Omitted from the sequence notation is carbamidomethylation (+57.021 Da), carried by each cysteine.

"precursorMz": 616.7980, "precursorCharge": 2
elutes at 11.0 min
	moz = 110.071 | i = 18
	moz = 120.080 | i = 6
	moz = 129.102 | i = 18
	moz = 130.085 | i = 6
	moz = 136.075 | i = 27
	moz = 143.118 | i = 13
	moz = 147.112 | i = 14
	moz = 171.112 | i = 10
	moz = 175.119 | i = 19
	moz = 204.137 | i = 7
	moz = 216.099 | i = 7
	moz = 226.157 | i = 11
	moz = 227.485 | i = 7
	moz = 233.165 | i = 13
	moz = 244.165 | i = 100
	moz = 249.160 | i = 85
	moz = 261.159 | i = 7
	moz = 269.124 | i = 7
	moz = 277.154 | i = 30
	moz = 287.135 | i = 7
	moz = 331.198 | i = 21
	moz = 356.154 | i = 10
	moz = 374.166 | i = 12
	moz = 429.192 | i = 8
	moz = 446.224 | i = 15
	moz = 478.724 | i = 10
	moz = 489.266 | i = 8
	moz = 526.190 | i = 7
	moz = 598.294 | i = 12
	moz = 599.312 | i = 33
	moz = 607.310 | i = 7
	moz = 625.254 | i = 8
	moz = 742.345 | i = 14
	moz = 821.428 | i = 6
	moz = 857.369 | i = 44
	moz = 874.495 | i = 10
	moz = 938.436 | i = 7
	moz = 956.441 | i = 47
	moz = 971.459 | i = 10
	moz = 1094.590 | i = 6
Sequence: YIVN[+0.9840]GSHEANK (confidence 99%)
PTMs: deamidation on N4
Elemental formula: C53H81N15O19
Monoisotopic mass: 1231.5833 Da
Precursor mass error: -1.5 ppm
Protein: Eukaryotic translation initiation factor 5 (EIF5, F1N0F7)
Peak labels: {"110.07": "immonium H", "129.10": "y1-H2O+", "130.09": "y1-NH3+", "136.08": "immonium Y", "147.11": "y1+", "249.16": "a2+", "277.15": "b2+", "429.19": "y8++", "478.72": "y9++", "598.29": "y5+", "742.35": "y7+", "857.37": "y8+", "938.44": "y9-H2O+", "956.44": "y9+"}

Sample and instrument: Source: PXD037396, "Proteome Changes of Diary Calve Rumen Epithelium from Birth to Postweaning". Sample organism: Bos taurus. Sample conditions: strain: Holstein; material: rumen epithelium. Proteolysis was carried out with trypsin. These are HCD spectra acquired on Q Exactive HF.